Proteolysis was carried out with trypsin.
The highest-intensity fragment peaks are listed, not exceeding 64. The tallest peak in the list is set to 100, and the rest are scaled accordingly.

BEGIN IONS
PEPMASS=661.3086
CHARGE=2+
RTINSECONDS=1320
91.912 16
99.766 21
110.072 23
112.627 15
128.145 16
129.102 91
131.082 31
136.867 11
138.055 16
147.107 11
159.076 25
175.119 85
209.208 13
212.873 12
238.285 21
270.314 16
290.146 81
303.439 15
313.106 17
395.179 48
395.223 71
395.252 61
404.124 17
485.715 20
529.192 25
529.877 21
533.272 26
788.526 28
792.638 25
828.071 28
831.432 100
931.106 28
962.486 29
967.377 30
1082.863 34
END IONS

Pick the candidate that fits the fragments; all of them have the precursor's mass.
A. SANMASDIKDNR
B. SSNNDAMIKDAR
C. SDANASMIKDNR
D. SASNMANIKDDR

Best fit: D
Matched b and y ions stand at 2 for A, 1 for B, 1 for C and 5 for D.

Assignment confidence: probable
Interpreted peaks: a2 131.082, b2 159.076, y1 175.119, y2 290.146, y4 533.272, y7 831.432